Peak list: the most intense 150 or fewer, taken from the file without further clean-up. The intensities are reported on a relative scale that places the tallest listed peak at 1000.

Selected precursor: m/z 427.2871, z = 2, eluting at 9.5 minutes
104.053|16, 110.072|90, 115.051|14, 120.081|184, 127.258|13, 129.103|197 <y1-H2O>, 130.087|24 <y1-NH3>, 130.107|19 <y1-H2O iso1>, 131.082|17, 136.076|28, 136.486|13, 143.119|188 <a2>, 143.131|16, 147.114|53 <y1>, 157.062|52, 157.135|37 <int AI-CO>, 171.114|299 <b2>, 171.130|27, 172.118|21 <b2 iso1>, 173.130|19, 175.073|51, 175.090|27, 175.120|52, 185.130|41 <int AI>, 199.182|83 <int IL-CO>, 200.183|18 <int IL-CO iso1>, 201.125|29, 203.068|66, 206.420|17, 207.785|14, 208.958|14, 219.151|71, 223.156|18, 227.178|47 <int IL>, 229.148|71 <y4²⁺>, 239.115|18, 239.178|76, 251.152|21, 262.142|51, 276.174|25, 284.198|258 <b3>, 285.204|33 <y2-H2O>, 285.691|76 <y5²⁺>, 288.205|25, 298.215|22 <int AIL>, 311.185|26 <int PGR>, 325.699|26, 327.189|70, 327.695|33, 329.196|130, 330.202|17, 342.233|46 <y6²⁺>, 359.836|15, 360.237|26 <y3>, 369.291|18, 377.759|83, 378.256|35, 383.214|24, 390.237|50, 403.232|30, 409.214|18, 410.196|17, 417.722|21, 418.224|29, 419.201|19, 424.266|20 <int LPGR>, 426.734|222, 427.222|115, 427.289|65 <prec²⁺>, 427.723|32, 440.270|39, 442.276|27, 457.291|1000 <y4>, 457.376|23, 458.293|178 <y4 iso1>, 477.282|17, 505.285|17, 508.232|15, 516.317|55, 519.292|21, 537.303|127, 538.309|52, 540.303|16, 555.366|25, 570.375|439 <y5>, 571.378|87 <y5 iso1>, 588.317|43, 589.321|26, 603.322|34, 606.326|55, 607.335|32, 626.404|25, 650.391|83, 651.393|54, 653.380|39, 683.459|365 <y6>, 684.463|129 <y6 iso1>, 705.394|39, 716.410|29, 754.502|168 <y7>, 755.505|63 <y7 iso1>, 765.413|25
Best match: VAILPGRK [99%]
Modified residues: none
Error: +6.0 ppm
Cleavages seen: 6 of 7
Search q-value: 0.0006
From protein: Small ribosomal subunit biogenesis GTPase RsgA (rsgA, A0A8S0X0T0)
Residues: 44-51
Protein's organism: Acididesulfobacillus acetoxydans
Measured neutral mass: 852.560 Da
Order taken from the database: G6-R7

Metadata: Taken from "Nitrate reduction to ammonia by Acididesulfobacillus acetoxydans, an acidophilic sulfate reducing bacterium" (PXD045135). Origin (species): Acididesulfobacillus acetoxydans. Conditions of this sample: strain: DSM 29876; material: cells; medium: anoxic basal medium with glycerol and yeast extract; time: mid-exponential phase; treatment: nitrate as electron acceptor (20 mM nitrate). Digestion was done with trypsin. Run on Orbitrap Exploris 480, fragmented with HCD.